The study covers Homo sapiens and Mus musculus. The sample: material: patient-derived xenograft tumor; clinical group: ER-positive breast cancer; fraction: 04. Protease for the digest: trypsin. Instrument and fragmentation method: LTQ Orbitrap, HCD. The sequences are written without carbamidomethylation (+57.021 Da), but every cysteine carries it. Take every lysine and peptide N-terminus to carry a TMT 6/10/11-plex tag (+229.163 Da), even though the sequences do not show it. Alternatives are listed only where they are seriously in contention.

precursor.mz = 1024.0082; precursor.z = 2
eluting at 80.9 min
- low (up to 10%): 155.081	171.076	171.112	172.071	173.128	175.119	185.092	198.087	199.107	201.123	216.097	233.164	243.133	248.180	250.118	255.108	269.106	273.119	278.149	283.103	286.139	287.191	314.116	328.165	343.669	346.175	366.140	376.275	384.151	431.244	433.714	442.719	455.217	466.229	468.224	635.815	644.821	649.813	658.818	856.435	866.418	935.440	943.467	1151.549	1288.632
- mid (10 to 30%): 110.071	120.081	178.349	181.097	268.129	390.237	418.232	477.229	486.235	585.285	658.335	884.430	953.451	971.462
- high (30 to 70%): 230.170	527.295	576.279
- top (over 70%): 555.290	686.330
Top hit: GMHMPTSPTFLEGNTVV
How sure: almost certain
Formula: C87[13C]4H144N21[15N]O27S2 | Theoretical neutral mass: 2046.0117 Da | Precursor error: -4.8 ppm | Intensity explained: 76% | Measured neutral mass: 2046.002 Da | Order not shown by the fragments: P5-T6, P8-T9, L11-V17
Marked peaks:
110.071 → imm H
120.081 → imm F
171.112 → int(PT-CO)
172.071 → int(GN)
173.128 → int(TV-CO)
181.097 → int(PT-H2O)
185.092 → int(SP)
198.087 → int(NT-H2O)
199.107 → int(PT)
201.123 → int(TV)
216.097 → int(NT)
230.170 → cleaved tag
243.133 → int(LE)
255.108 → int(GNT-H2O)
268.129 → int(PTS-H2O)
269.106 → int(MH)
273.119 → int(GNT)
286.139 → int(PTS)
287.191 → b1
328.165 → int(PTF-H2O)
346.175 → int(PTF)
390.237 → a2
418.232 → b2
527.295 → a3
555.290 → b3
576.279 → b9-H2O++
585.285 → b9++
649.813 → b10-H2O++
658.335 → a4
658.818 → b10++
686.330 → b4
856.435 → a6
866.418 → b6-H2O
884.430 → b6
943.467 → a7
953.451 → b7-H2O
971.462 → b7
1151.549 → b9-H2O